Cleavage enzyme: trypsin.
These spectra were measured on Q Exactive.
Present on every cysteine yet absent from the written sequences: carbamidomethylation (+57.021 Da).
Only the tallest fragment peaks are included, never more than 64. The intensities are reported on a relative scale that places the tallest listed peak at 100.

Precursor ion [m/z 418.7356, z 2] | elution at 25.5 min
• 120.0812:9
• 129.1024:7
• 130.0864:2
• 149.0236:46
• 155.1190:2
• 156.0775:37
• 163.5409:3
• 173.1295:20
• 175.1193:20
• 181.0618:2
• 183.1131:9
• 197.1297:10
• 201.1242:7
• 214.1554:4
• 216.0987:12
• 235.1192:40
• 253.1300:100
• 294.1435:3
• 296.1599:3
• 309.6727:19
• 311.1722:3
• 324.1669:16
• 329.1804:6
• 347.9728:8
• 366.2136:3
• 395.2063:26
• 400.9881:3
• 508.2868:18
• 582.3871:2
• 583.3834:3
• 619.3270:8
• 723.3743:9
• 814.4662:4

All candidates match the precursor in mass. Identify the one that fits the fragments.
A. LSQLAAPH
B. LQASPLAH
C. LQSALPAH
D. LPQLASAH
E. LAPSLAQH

Option A, LSQLAAPH. Matches (b and y ions) = 8 for A, 2 for B, 5 for C, 2 for D and 2 for E.

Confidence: firm, 99%
What each peak is: 156.0775 y1; 173.1295 a2; 183.1131 b2-H2O; 201.1242 b2; 216.0987 int(SQ); 235.1192 y2-H2O; 253.1300 y2; 311.1722 b3-H2O; 324.1669 y3; 329.1804 b3; 395.2063 y4; 508.2868 y5; 619.3270 y6-NH3; 723.3743 y7